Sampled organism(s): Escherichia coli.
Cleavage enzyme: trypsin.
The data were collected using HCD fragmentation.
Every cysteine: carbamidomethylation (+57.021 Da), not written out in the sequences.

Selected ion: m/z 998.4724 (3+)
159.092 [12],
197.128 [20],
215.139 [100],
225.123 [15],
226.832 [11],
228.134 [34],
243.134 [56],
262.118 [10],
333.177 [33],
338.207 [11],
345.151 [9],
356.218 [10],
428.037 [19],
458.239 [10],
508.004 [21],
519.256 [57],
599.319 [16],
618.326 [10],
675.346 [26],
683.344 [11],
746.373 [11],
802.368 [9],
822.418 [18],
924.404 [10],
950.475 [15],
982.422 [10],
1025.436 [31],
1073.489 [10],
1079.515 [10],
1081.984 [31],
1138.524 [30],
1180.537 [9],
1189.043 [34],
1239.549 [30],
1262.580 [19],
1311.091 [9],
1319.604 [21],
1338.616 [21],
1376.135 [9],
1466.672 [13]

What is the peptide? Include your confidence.
1. ELLNFTLLSDEDHQVCEQFGVWGEK, 99%

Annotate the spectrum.
333.177 -> y3, 519.256 -> y4, 618.326 -> y5, 675.346 -> y6, 822.418 -> y7, 950.475 -> y8, 1079.515 -> y9, 1239.549 -> y10, 1338.616 -> y11, 1466.672 -> y12, 802.368 -> y13^2, 924.404 -> y15^2, 1025.436 -> y17^2, 1081.984 -> y18^2, 1138.524 -> y19^2, 1189.043 -> y20^2, 1262.580 -> y21^2, 1319.604 -> y22^2, 1376.135 -> y23^2, 243.134 -> b2, 356.218 -> b3, 1180.537 -> y20-NH3^2, 1311.091 -> y22-NH3^2, 225.123 -> b2-H2O, 338.207 -> b3-H2O, 599.319 -> b5-H2O, 215.139 -> a2, 228.134 -> internal-LN, 262.118 -> internal-NF, 159.092 -> Imm-W

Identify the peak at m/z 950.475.
m/z 950.475 is identified as y8, representing the last 8 residues (QFGVWGEK), charge 1+.

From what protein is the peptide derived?
Putative peroxiredoxin bcp (bcp, P0AE54), residues 85 to 109.

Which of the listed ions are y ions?
y3, y4, y5, y6, y7, y8, y9, y10, y11, y12, y13, y15, y17, y18, y19, y20, y21, y22 and y23.